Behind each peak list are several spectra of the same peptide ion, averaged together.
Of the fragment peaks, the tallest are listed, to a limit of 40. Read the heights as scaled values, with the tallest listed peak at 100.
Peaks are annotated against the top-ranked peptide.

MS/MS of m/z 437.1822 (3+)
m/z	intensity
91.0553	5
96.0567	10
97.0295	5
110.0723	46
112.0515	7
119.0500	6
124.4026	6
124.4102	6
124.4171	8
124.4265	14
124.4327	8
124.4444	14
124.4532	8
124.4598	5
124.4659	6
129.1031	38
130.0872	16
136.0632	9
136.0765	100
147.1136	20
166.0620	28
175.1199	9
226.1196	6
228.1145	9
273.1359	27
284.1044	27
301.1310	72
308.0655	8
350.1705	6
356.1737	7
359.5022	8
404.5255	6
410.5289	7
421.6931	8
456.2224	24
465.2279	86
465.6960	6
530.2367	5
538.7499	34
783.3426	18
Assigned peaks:
147.1136 y1 +K
465.2279 y8++
356.1737 y9+++ +H
129.1031 y1-H2O
130.0872 y1-NH3
350.1705 y6-H2O++
456.2224 y8-H2O++
404.5255 p-H3PO4+++
110.0723 H immonium
136.0765 Y immonium
Rank 1: Y[Phospho]HPDRNQGDK - 60%

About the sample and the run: organism=Escherichia coli. These are HCD spectra.